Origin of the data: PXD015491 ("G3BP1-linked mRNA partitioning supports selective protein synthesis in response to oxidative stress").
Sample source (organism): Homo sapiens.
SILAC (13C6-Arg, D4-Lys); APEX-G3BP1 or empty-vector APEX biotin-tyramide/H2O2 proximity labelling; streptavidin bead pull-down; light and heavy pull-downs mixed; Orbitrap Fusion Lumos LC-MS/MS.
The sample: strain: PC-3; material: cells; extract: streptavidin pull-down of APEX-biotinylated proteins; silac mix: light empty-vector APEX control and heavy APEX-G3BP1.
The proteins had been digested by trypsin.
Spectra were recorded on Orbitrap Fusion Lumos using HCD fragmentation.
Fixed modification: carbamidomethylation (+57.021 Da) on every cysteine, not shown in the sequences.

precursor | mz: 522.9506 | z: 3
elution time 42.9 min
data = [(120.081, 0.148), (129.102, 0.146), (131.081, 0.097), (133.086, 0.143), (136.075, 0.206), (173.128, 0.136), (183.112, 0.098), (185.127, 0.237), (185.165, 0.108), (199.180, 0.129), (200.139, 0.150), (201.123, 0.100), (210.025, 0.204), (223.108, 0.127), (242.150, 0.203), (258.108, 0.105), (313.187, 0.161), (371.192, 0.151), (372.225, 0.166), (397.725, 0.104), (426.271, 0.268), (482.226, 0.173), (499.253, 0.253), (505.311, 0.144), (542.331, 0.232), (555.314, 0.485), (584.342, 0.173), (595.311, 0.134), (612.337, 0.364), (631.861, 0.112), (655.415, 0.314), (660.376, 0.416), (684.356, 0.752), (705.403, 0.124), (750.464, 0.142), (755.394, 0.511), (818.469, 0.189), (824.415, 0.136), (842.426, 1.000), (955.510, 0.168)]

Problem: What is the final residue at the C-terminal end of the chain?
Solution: Arginine, symbol R.

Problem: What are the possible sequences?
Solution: LQEAGILSAEELQR(+10) 99%

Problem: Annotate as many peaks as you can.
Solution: y1 +R(+10) 185.13, y2 +Q 313.19, y3 +L 426.27, y4 +E 555.31, y5 +E 684.36, y6 +A 755.39, y7 +S 842.43, y8 +L 955.51, b2 +LQ 242.15, b3 +E 371.19, b5 +AG 499.25, b6 +I 612.34, y7-H2O 824.42, b5-NH3 482.23, b6-NH3 595.31, a6 584.34, int LS-CO 173.13, int LS-H2O 183.11, int LS 201.12, int QE 258.11

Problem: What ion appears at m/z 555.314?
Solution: The m/z 555.314 peak is y4, meaning the last 4 residues (ELQR), charge 1+.

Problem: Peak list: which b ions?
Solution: b2, b3, b5 and b6.